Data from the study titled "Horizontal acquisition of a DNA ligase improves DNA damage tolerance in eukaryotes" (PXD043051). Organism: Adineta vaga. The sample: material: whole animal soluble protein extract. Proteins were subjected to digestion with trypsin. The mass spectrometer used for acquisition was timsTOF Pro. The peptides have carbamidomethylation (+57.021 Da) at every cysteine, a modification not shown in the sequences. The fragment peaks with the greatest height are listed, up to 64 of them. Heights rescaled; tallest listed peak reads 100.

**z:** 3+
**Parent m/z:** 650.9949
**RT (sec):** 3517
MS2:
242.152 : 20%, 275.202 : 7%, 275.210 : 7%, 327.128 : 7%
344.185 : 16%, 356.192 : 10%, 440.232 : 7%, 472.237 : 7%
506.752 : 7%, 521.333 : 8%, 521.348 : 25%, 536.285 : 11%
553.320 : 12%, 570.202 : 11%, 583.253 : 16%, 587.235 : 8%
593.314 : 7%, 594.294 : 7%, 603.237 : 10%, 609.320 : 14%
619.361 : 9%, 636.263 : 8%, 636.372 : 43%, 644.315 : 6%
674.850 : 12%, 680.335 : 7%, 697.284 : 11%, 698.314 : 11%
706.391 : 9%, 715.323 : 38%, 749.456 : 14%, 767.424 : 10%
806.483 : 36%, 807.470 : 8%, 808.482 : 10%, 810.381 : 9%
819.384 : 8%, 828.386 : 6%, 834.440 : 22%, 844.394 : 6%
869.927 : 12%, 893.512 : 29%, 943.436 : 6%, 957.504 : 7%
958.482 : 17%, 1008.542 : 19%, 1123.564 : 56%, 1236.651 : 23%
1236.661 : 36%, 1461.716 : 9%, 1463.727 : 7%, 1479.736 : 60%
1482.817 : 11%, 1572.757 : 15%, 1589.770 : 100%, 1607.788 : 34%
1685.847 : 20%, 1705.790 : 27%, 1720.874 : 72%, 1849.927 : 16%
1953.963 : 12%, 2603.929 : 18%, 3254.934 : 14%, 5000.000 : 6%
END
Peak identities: 275.210 is y2 +KK, 521.348 is y4 +FV, 636.372 is y5 +D, 749.456 is y6 +I, 806.483 is y7 +G, 893.512 is y8 +S, 1008.542 is y9 +D, 1123.564 is y10 +D, 1236.651 is y11 +L, 1479.736 is y13 +NE, 1607.788 is y14 +Q, 1720.874 is y15 +L, 1849.927 is y16 +E, 344.185 is b3 +TEL, 472.237 is b4 +Q, 715.323 is b6 +NE, 943.436 is b8 +LD, 1461.716 is y13-H2O, 1589.770 is y14-H2O, 242.152 is internal-LQ, 356.192 is internal-LQN
Candidate sequences:
* TELQNELDDSGIDFVKK (confident)
Modified residues: none | Formula: C84H135N21O32 | Mass error: +2.4 ppm | Explained intensity: 57% | Measured neutral mass: 1949.963 Da | Order taken from the database: N5-E6, F14-V15